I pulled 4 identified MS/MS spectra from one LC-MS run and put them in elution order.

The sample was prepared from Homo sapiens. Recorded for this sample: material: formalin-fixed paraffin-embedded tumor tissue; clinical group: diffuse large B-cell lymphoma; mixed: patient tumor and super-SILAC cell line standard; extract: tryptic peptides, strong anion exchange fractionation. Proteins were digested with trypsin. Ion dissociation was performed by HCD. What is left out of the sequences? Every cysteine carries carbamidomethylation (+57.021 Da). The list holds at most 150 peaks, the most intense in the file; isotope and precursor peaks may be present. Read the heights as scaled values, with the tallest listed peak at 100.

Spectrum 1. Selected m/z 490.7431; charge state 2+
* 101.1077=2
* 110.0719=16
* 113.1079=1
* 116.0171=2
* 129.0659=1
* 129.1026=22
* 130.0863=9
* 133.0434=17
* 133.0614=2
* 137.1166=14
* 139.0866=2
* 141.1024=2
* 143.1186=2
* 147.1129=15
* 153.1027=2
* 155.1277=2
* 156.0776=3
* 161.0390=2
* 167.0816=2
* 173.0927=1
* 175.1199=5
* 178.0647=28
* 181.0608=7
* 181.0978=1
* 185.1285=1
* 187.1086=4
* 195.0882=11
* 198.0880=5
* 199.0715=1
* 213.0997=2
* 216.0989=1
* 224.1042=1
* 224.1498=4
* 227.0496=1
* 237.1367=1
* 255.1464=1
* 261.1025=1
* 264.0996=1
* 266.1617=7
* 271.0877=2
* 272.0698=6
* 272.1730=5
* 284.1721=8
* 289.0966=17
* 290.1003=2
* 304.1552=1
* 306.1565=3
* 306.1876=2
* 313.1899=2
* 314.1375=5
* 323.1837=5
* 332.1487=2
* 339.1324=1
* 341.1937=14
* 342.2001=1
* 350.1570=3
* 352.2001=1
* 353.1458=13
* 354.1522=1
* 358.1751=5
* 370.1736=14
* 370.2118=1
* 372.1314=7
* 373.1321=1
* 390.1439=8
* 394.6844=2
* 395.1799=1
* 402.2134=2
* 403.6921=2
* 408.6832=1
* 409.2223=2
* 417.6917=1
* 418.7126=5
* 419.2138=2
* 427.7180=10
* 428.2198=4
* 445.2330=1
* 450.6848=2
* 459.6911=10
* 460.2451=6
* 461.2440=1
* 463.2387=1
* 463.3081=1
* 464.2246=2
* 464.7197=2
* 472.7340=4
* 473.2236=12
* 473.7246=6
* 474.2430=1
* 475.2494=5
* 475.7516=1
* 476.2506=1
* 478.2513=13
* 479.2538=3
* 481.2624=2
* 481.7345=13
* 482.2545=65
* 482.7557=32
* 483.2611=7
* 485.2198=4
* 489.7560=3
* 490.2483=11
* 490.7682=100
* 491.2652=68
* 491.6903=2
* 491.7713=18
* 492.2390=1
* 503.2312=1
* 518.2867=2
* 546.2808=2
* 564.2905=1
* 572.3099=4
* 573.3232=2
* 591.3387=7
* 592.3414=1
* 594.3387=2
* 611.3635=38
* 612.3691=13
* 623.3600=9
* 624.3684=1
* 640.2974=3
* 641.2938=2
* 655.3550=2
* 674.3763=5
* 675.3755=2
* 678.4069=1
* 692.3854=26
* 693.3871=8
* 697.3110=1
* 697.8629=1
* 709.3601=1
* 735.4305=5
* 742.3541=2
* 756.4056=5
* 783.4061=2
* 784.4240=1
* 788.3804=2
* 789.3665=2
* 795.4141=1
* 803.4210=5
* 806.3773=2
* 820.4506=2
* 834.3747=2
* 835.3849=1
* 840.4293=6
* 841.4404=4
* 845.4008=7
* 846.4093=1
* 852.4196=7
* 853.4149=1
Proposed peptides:
  CQTIHGHK (0.99)
Precursor mass error: +6.0 ppm
Matched intensity: 29%
Cleavages seen: 7 of 7
Assignments: y1+ (147.11), y2+ (284.17), y3+ (341.19), y4+ (478.25), y5+ (591.34), y6+ (692.39), y7+ (820.45), b2+ (289.10), b3+ (390.14), b4+ (503.23), b5+ (640.30), b6+ (697.31), b7+ (834.37), b7++ (417.69), y1-H2O+ (129.10), y1-NH3+ (130.09), y2-H2O+ (266.16), y3-H2O+ (323.18), y4-H2O+ (460.25), y6-H2O+ (674.38), y7-NH3+ (803.42), y7-NH3++ (402.21), b2-H2O+ (271.09), b2-NH3+ (272.07), b3-H2O+ (372.13), b4-H2O+ (485.22), b7-H2O++ (408.68), a1+ (133.04), a2+ (261.10), a7+ (806.38), prec-H2O++ (481.73), HGH internal (332.15), TIH internal (352.20), TIHG internal (409.22), IHGH internal (445.23), immonium K (101.11), immonium H (110.07), b2+ M+1 (290.10), y3+ M+1 (342.20), b3-H2O+ M+1 (373.13), y4-H2O+ M+1 (461.24), y4+ M+1 (479.25), y5+ M+1 (592.34), y6-H2O+ M+1 (675.38), y6+ M+1 (693.39), b7+ M+1 (835.38)

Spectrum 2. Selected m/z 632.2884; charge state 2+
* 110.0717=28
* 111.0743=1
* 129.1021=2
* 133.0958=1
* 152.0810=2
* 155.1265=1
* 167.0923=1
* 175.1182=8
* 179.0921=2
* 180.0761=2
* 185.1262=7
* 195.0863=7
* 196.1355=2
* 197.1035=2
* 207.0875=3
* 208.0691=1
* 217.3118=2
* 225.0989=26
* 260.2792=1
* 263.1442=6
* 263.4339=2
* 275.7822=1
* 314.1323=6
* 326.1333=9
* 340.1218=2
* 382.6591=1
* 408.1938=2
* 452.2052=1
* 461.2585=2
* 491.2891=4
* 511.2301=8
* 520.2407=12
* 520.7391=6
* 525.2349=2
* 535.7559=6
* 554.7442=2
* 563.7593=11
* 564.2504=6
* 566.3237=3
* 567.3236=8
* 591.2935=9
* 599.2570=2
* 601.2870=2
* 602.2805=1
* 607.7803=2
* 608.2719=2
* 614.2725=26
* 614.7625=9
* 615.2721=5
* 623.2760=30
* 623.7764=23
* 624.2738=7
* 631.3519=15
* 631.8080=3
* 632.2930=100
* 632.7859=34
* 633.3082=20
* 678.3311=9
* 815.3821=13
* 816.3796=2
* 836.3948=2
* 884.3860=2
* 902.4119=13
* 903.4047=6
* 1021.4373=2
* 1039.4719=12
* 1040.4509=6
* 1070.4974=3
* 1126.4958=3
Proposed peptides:
  HSHSHSPMSTR (0.99)
Precursor mass error: +3.8 ppm
Matched intensity: 41%
Cleavages seen: 7 of 10
Assignments: y1+ (175.12), y5+ (591.29), y6+ (678.33), y7+ (815.38), y7++ (408.19), y8+ (902.41), y9+ (1039.47), y9++ (520.24), y10+ (1126.50), y10++ (563.76), b2+ (225.10), y8-H2O+ (884.39), y9-H2O++ (511.23), y10-H2O++ (554.74), b2-H2O+ (207.09), a2+ (197.10), prec-H2O++ (623.28), immonium H (110.07), immonium H M+1 (111.07), y9++ M+1 (520.74), prec-H2O++ M+1 (623.78), prec-H2O++ M+2 (624.27), y7+ M+1 (816.38)

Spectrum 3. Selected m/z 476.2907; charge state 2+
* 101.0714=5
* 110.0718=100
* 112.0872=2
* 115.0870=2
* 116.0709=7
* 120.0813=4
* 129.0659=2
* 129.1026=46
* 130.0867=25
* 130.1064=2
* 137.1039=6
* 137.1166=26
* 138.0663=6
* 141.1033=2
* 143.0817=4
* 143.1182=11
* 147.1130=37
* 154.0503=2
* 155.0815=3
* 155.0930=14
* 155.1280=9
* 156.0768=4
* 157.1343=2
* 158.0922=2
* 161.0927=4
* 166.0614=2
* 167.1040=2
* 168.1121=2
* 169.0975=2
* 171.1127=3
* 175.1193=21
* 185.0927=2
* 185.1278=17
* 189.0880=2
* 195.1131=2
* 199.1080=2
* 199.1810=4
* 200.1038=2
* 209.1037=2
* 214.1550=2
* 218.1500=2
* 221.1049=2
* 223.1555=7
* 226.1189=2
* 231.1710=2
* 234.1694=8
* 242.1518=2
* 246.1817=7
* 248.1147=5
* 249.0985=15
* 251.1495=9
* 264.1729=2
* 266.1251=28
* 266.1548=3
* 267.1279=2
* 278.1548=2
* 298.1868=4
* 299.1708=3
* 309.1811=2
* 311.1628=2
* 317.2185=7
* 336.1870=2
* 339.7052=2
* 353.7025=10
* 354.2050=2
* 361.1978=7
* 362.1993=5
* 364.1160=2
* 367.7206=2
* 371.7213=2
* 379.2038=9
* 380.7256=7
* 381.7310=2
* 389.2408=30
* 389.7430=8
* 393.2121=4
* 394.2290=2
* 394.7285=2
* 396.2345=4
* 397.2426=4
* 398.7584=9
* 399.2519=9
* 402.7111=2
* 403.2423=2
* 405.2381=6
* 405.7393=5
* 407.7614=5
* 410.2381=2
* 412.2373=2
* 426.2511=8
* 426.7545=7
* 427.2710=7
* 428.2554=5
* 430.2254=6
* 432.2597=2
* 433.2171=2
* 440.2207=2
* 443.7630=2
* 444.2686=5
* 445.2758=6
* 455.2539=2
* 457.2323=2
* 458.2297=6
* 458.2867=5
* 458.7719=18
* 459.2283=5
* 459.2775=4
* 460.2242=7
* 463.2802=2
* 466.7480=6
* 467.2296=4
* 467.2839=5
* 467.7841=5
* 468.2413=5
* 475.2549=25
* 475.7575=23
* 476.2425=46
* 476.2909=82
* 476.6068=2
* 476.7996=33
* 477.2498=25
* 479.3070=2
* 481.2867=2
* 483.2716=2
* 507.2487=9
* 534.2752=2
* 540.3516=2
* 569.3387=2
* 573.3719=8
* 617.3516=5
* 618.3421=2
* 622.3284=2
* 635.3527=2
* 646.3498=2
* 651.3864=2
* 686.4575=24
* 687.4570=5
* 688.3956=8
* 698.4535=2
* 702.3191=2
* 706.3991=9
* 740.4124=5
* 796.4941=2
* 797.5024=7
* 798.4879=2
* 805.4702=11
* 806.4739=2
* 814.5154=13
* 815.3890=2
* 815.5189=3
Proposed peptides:
  HQIKQAVK (0.99)
Precursor mass error: +0.7 ppm
Matched intensity: 46%
Cleavages seen: 7 of 7
Assignments: y1+ (147.11), y2+ (246.18), y3+ (317.22), y4+ (445.28), y5+ (573.37), y6+ (686.46), y7+ (814.52), y7++ (407.76), b2+ (266.13), b6+ (706.40), b6++ (353.70), b7+ (805.47), b7++ (403.24), y1-H2O+ (129.10), y1-NH3+ (130.09), y4-NH3+ (428.26), y7-NH3++ (399.25), b2-H2O+ (248.11), b2-NH3+ (249.10), b3-H2O+ (361.20), b5-H2O+ (617.35), b5-NH3+ (618.34), b5-H2O++ (309.18), b6-H2O+ (688.40), b7-H2O++ (394.23), b7-NH3++ (394.73), prec-H2O++ (467.28), prec++ (476.29), AV-CO internal (143.12), AV internal (171.11), QA internal (200.10), QI-CO internal (214.16), QI internal (242.15), QAV internal (299.17), immonium Q (101.07), immonium H (110.07), y1-H2O+ M+1 (130.11), b2+ M+1 (267.13), b6++ M+1 (354.21), prec-H2O++ M+1 (467.78), y6+ M+1 (687.46), b7+ M+1 (806.47), y7+ M+1 (815.52)

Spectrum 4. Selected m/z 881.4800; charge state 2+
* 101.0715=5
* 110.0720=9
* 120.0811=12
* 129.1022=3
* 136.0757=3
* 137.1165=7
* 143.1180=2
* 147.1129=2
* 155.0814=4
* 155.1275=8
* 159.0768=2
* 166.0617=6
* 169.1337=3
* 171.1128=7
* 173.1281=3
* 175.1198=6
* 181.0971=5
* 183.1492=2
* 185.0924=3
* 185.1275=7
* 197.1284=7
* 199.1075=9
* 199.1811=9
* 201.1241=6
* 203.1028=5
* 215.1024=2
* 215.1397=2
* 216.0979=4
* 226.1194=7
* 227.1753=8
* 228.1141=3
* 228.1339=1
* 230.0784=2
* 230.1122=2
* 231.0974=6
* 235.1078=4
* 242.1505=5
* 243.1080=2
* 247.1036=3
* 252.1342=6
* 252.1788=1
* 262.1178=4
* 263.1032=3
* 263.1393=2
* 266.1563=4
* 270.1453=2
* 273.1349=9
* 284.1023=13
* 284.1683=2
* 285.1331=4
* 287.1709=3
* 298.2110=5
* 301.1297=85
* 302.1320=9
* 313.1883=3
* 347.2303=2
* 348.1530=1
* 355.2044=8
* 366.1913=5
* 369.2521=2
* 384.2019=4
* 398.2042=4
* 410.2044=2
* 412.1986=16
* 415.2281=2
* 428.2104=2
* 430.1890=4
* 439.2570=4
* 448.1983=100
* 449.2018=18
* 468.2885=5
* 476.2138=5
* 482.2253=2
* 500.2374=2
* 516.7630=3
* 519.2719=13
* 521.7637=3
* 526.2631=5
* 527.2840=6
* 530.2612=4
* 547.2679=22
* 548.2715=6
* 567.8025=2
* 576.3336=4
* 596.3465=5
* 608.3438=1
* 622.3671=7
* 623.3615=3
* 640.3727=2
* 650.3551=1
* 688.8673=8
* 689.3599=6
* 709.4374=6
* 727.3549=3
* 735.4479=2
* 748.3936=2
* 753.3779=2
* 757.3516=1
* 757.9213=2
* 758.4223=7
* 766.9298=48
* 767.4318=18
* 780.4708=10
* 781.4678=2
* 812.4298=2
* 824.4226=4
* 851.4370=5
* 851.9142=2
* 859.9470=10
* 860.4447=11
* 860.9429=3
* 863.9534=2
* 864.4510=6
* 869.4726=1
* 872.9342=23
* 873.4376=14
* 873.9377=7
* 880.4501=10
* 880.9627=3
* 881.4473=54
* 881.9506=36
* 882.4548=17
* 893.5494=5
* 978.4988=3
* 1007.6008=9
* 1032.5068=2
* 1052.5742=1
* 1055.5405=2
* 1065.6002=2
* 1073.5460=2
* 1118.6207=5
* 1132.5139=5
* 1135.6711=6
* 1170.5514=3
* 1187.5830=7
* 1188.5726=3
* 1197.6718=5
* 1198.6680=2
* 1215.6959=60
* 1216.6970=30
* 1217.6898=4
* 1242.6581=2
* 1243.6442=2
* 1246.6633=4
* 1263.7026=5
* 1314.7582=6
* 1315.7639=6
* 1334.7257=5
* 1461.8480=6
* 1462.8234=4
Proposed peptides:
  YHFVPGTTAVLTQTVK (0.90)
Precursor mass error: -0.4 ppm
Matched intensity: 39%
Cleavages seen: 7 of 15
Assignments: y1+ (147.11), y3+ (347.23), y5+ (576.33), y12+ (1215.70), y12++ (608.34), y13+ (1314.76), y14+ (1461.85), b2+ (301.13), b3+ (448.20), b4+ (547.27), b10+ (1073.55), y1-H2O+ (129.10), y12-H2O+ (1197.67), b3-H2O+ (430.19), b10-H2O+ (1055.54), a2+ (273.13), a4+ (519.27), HFV internal (384.20), PGTTAV internal (527.28), immonium Q (101.07), immonium H (110.07), immonium F (120.08), immonium Y (136.08), b2+ M+1 (302.13), b3+ M+1 (449.20), b4+ M+1 (548.27), y12-H2O+ M+1 (1198.67), y12+ M+1 (1216.70), y12+ M+2 (1217.69), y13+ M+1 (1315.76)